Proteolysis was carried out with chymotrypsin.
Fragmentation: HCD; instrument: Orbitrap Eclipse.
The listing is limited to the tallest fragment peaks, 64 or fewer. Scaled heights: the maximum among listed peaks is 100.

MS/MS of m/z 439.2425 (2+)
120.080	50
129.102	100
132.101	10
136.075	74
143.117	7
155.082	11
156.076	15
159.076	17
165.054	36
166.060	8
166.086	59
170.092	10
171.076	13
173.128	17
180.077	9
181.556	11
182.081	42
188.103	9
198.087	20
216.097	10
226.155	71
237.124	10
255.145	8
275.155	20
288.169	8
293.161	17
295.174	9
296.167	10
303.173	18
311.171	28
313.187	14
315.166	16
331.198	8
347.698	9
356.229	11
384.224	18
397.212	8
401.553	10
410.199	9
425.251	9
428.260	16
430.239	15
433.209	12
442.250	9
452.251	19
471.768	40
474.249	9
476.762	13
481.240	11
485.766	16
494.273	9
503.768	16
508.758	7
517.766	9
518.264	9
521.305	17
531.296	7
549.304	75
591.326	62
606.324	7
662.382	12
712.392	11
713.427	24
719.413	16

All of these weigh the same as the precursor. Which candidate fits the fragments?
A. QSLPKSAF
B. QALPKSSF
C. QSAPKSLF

A, that is, QSLPKSAF.

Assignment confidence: 0.95
Peak assignments: {"549.304": "y5", "166.086": "y1", "120.080": "F immonium", "311.171": "b3-18", "275.155": "y5(2+)", "198.087": "b2-18", "452.251": "y4", "384.224": "int(PKSA)", "430.239": "p-18(2+)", "313.187": "int(PKS)", "662.382": "y6", "712.392": "b7", "237.124": "y2", "216.097": "b2", "347.698": "b7-18(2+)", "295.174": "int(PKS-18)", "188.103": "a2", "531.296": "y5-18"}